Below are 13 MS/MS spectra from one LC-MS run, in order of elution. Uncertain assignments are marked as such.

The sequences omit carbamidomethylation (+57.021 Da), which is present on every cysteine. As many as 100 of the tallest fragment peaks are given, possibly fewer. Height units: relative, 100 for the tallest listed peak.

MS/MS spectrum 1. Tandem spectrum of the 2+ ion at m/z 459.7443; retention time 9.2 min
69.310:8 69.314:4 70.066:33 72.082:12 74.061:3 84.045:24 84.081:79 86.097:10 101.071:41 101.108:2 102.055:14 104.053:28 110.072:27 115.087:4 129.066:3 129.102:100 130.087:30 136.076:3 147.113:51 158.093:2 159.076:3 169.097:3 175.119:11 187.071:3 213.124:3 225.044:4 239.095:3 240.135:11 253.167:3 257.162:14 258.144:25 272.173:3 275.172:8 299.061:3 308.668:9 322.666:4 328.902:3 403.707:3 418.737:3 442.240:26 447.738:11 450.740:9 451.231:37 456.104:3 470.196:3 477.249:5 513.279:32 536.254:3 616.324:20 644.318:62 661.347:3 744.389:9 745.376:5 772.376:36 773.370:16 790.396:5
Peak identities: 147.113 y1, 275.172 y2, 477.249 y4, 442.240 b4, 513.279 b5, 644.318 b6, 322.666 b6++, 772.376 b7, 129.102 y1-H2O, 130.087 y1-NH3, 257.162 y2-H2O, 258.144 y2-NH3, 253.167 b2-NH3, 616.324 a6, 450.740 precursor-H2O++, 451.231 precursor-NH3++, 159.076 internal-DA-CO, 187.071 internal-DA, 84.045 imm. Q-NH3, 84.081 imm. K-NH3, 86.097 imm. L/I, 101.071 imm. Q, 101.108 imm. K, 104.053 imm. M
Proposed peptide: IRGDAMQK - 0.55

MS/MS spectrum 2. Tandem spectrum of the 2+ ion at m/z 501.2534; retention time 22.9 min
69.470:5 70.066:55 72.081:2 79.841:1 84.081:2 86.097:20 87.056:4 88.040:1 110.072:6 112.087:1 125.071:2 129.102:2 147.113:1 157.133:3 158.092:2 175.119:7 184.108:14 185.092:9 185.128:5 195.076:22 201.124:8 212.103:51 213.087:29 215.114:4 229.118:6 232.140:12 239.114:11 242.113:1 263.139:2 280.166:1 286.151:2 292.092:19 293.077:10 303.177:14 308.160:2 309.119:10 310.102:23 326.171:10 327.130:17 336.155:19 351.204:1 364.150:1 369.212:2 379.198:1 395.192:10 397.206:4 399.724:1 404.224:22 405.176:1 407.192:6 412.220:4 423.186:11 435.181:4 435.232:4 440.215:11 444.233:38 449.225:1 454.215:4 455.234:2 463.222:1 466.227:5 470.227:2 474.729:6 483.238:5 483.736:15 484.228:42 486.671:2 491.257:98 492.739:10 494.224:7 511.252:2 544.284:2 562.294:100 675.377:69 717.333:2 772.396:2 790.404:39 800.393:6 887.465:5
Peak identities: 175.119 y1, 232.140 y2, 303.177 y3, 790.404 y8, 887.465 y9, 444.233 y9++, 212.103 b2, 158.092 y1-NH3, 215.114 y2-NH3, 286.151 y3-NH3, 772.396 y8-H2O, 195.076 b2-NH3, 87.056 a1, 184.108 a2, 492.739 precursor-NH3++, 70.066 imm. P, 86.097 imm. L/I, 112.087 imm. R-NH3
Proposed peptide: NPELASSAGR - 0.60

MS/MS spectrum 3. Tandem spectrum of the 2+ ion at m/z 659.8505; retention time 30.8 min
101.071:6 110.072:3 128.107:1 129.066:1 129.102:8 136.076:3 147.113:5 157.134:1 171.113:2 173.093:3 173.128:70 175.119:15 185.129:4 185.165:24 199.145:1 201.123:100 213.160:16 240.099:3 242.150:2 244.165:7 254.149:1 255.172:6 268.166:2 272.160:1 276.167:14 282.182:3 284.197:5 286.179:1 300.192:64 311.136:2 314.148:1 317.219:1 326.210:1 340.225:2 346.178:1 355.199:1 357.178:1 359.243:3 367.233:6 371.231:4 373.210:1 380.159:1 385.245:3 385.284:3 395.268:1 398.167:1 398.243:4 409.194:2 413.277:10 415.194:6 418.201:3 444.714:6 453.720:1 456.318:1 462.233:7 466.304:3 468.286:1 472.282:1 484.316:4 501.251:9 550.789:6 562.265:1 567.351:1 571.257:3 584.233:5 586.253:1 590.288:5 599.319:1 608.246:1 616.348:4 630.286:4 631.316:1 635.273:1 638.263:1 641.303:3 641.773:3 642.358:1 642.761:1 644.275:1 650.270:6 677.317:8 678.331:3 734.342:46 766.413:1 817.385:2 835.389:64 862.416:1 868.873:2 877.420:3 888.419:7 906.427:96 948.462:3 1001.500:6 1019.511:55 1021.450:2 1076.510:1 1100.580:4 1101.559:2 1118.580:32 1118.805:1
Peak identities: no ion series assigned
Proposed peptide: no peptide assigned

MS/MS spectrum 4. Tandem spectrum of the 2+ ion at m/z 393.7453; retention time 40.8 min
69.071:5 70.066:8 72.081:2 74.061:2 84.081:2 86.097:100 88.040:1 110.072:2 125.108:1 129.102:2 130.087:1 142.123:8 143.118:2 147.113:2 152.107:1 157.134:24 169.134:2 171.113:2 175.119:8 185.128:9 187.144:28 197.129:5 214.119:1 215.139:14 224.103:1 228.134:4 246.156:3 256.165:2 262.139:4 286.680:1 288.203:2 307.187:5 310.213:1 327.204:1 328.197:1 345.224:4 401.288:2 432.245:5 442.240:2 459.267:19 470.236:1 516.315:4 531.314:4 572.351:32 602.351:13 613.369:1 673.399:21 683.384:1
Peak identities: 175.119 y1, 246.156 y2, 345.224 y3, 459.267 y4, 572.351 y5, 286.680 y5++, 673.399 y6, 215.139 b2, 328.197 y3-NH3, 442.240 y4-NH3, 197.129 b2-H2O, 310.213 b3-H2O, 187.144 a2, 143.118 internal-VA-CO, 171.113 internal-VA, 214.119 internal-NV, 228.134 internal-IN, 327.204 internal-INV, 72.081 imm. V, 74.061 imm. T, 86.097 imm. L/I
Proposed peptide: ITINVAR - 0.95

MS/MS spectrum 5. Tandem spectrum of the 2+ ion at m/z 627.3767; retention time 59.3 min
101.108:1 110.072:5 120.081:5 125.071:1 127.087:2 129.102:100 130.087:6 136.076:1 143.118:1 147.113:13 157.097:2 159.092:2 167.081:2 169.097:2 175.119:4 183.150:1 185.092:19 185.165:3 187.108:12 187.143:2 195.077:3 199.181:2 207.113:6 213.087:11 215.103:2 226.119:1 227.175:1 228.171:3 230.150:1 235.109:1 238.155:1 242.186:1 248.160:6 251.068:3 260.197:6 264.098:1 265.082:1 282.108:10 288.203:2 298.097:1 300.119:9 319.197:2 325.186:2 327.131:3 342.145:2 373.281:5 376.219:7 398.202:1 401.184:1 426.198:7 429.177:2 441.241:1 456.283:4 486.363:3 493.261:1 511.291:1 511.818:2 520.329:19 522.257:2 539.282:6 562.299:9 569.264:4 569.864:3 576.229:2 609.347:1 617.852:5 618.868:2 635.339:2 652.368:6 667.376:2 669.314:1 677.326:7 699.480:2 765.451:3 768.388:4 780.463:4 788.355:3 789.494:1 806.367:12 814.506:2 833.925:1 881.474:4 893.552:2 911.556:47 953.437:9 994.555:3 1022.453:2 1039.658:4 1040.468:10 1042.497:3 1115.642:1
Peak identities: 147.113 y1, 260.197 y2, 373.281 y3, 486.363 y4, 768.388 b5, 881.474 b6, 441.241 b6++, 994.555 b7, 129.102 y1-H2O, 130.087 y1-NH3, 242.186 y2-H2O, 618.868 precursor-NH3++, 101.108 imm. K, 159.092 imm. W
Proposed peptide: [-17.0265]-QWRKWLLIK - 0.30

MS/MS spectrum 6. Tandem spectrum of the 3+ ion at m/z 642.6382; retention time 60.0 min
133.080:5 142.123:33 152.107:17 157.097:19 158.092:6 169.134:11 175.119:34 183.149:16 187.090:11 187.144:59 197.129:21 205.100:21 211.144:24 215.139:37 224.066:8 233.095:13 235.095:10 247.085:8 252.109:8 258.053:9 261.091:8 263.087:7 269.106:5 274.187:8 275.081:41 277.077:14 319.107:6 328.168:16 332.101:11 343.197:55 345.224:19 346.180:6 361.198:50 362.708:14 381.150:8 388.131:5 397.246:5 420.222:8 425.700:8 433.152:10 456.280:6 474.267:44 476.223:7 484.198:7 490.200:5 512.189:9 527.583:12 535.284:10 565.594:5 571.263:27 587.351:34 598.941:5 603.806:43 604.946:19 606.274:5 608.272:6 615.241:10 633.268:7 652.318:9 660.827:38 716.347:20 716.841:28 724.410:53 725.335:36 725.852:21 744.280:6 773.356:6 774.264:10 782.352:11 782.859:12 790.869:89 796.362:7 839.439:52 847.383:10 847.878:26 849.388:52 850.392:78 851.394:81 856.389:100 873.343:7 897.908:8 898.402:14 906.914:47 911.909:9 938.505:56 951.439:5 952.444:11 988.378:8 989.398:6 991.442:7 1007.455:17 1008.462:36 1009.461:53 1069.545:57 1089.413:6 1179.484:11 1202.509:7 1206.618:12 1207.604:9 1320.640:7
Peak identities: no ion series assigned
Proposed peptide: unidentified

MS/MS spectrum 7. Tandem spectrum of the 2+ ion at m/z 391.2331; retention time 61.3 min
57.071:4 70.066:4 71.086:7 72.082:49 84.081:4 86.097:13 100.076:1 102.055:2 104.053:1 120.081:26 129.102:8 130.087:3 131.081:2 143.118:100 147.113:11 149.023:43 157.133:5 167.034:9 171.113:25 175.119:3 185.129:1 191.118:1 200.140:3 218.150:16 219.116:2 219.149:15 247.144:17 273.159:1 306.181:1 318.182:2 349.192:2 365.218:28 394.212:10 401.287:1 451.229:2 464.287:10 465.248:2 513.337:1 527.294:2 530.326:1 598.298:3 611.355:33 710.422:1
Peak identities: 147.113 y1, 218.150 y2, 365.218 y3, 464.287 y4, 611.355 y5, 306.181 y5++, 710.422 y6, 171.113 b2, 318.182 b3, 129.102 y1-H2O, 130.087 y1-NH3, 200.140 y2-H2O, 143.118 a2, 219.149 internal-VF-CO, 247.144 internal-VF, 394.212 internal-FVF, 465.248 internal-FVFA, 72.082 imm. V, 84.081 imm. K-NH3, 120.081 imm. F
Proposed peptide: AVFVFAK - 0.95

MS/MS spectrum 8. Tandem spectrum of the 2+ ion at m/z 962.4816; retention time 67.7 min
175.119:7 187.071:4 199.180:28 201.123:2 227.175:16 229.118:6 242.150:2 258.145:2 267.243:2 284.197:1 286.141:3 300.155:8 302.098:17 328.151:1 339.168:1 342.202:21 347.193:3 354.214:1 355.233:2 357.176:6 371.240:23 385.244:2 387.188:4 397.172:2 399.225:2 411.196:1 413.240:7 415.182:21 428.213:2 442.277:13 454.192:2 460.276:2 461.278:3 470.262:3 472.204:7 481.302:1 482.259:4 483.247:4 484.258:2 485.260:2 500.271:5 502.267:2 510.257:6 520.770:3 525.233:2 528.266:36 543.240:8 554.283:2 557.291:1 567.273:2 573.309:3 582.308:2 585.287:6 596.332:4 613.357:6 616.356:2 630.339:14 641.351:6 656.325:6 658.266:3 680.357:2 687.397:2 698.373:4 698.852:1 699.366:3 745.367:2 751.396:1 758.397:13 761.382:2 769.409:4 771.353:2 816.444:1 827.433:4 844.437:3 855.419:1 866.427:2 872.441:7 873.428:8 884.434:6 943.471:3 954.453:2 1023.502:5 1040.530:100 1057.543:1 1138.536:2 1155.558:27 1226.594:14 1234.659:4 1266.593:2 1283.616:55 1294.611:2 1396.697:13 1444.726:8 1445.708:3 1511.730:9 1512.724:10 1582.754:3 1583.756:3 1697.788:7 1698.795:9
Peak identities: no ion series assigned
Proposed peptide: unknown

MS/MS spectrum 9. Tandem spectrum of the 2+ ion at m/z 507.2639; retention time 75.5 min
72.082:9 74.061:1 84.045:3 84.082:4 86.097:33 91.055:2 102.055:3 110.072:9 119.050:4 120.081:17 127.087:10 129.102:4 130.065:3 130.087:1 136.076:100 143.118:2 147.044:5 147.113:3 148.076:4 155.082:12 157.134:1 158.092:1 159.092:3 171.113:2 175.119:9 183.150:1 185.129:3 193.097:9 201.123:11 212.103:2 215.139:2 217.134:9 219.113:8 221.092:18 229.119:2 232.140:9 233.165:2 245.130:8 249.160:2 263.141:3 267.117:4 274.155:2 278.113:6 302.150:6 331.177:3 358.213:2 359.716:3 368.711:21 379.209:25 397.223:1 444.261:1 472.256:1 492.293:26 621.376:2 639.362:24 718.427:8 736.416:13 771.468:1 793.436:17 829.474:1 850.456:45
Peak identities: no ion series assigned
Proposed peptide: no peptide assigned

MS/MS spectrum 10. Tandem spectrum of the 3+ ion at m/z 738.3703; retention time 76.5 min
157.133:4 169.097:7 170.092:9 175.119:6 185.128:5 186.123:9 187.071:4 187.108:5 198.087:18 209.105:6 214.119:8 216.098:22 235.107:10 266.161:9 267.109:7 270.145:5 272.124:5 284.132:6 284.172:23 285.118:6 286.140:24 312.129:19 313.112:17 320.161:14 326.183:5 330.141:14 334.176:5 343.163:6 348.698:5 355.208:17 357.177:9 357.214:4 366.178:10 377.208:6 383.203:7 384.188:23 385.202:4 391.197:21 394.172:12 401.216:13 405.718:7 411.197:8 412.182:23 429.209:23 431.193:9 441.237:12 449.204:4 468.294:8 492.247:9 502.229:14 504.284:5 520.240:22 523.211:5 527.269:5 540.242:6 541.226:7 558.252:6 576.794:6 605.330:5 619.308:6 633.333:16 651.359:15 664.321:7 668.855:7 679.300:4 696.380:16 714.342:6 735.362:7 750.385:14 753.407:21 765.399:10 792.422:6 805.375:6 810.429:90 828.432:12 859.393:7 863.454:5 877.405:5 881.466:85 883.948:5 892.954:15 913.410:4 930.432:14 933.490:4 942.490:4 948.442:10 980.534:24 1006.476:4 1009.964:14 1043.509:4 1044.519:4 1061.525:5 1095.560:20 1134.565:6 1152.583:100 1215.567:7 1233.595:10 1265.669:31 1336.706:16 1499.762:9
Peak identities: no ion series assigned
Proposed peptide: unknown

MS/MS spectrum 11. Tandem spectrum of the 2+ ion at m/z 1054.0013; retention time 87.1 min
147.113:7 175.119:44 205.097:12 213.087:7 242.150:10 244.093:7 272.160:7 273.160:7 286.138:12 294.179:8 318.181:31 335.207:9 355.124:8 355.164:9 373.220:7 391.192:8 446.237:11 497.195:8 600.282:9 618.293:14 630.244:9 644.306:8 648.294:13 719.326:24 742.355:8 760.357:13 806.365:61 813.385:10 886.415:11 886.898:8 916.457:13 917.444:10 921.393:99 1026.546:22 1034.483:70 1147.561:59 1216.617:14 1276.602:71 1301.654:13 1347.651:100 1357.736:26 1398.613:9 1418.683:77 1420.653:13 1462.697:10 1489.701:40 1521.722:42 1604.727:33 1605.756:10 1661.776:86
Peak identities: no ion series assigned
Proposed peptide: not identified

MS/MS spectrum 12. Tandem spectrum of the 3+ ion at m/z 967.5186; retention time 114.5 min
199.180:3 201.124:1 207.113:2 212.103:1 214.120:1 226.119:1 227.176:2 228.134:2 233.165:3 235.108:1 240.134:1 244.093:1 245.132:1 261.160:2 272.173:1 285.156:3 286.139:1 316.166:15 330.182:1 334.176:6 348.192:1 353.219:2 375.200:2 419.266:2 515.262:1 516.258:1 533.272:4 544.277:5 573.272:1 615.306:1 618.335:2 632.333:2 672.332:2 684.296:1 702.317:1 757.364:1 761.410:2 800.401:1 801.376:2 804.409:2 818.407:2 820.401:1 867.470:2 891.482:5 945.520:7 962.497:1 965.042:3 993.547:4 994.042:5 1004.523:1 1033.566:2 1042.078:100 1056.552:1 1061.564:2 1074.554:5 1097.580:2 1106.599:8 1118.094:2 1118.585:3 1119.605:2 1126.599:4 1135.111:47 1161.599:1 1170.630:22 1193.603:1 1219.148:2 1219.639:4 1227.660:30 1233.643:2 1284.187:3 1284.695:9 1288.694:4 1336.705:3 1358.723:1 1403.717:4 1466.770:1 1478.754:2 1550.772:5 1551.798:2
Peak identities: 272.173 y2, 618.335 y5, 804.409 y7, 965.042 y17++, 993.547 y18++, 1042.078 y19++, 1106.599 y20++, 1135.111 y21++, 1170.630 y22++, 1227.660 y23++, 1284.187 y24++, 334.176 b3, 632.333 b6, 818.407 b8, 1033.566 y19-NH3++, 1097.580 y20-H2O++, 1126.599 y21-NH3++, 1219.148 y23-NH3++, 316.166 b3-H2O, 544.277 b5-NH3, 615.306 b6-NH3, 672.332 b7-NH3, 800.401 b8-H2O, 801.376 b8-NH3, 207.113 internal-SF-CO, 228.134 internal-LN, 233.165 internal-FL-CO, 235.108 internal-SF, 261.160 internal-FL, 330.182 internal-SFL-H2O, 348.192 internal-SFL, 994.042 y18++ isotope, 1284.695 y24++ isotope
Proposed peptide: VSFLNAGEPGPVLVRTAQFIGEQFAPR - 0.90

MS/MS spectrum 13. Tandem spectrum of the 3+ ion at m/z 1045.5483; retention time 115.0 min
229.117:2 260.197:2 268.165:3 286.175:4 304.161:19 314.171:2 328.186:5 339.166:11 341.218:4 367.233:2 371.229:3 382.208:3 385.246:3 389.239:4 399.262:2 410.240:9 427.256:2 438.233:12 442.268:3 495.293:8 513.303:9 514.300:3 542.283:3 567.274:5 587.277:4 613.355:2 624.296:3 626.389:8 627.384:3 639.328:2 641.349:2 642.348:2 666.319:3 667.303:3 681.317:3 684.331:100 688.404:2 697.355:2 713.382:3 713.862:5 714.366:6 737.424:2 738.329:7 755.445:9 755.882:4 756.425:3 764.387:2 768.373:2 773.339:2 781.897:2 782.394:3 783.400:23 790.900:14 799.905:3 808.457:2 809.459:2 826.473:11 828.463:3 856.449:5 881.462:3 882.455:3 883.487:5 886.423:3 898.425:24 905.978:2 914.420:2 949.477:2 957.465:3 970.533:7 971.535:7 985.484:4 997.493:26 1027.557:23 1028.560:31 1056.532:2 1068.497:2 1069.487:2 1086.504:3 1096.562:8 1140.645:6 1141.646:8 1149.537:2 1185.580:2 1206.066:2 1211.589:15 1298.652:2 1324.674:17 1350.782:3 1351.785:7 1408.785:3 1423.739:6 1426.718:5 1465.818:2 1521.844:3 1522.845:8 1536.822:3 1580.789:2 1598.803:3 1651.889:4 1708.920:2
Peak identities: no ion series assigned
Proposed peptide: unknown

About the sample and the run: The material is from Methylocystis hydrogenophila. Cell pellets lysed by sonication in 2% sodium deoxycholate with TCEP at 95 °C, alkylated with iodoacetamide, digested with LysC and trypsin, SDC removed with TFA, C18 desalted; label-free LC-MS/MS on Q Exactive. Experimental condition: strain: SC2; material: cells. Cleaved with trypsin. Spectra from Q Exactive.